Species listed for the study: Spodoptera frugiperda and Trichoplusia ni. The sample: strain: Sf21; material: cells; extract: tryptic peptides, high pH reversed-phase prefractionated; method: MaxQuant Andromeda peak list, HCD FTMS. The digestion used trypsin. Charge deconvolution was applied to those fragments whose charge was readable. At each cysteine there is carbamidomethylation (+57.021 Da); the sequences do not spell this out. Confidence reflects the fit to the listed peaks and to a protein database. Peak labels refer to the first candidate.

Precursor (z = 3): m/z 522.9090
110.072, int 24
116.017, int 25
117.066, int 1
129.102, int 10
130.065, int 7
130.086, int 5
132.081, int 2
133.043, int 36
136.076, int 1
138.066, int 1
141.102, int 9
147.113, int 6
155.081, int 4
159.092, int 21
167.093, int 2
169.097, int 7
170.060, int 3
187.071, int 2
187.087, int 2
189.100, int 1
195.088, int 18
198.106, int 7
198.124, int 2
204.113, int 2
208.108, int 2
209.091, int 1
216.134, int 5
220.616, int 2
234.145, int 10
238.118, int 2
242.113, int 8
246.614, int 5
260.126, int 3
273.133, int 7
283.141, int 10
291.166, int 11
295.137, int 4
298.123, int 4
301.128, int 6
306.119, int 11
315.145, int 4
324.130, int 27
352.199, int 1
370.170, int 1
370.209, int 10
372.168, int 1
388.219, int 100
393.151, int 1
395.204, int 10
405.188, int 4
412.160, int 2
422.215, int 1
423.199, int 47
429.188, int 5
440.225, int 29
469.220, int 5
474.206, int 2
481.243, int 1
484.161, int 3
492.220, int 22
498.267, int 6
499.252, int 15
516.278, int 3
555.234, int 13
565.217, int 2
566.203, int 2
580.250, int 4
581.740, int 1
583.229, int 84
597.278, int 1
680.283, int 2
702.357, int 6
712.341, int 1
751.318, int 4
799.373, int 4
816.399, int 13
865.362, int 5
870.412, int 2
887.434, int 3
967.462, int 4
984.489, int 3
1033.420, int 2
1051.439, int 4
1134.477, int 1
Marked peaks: y1 = 147.113 | y2 = 234.145 | y3 = 291.166 | y4 = 388.219 | y5 = 516.278 | y6 = 702.357 | y7 = 816.399 | y8 = 887.434 | y9 = 984.489 | b2 = 195.088 | b3 = 324.130 | b4 = 423.199 | b5 = 583.229 | b6 = 680.283 | b7 = 751.318 | b8 = 865.362 | b9 = 1051.439 | y1-H2O = 129.102 | y1-NH3 = 130.086 | y2-H2O = 216.134 | y4-H2O = 370.209 | y5-H2O = 498.267 | y5-NH3 = 499.252 | y7-NH3 = 799.373 | y8-NH3 = 870.412 | y9-NH3 = 967.462 | b3-H2O = 306.119 | b4-H2O = 405.188 | b5-H2O = 565.217 | b10-NH3 2+ = 581.740 | a2 = 167.093 | a4 = 395.204 | a5 = 555.234 | int. PA-CO = 141.102 | int. PG = 155.081 | int. PA = 169.097 | int. GE = 187.071 | int. PGS = 242.113 | int. NW-CO = 273.133 | int. PAN = 283.141 | int. NW = 301.128 | int. WQ = 315.145 | int. QPGS = 370.170 | int. ANW = 372.168 | int. NWQ = 429.188 | int. PANW = 469.220 | int. PANWQ = 597.278 | H immonium = 110.072 | C(cam) immonium = 133.043 | W immonium = 159.092
Candidates, best first:
  HGEVCPANWQPGSK | 99%
Elemental formula: C67H99N21O21S
Monoisotopic mass: 1565.7045 Da
Precursor error: +0.4 ppm
Share of listed intensity explained: 80%
Bonds covered: 12 of 13
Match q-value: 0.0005
Neutral mass: 1565.705 Da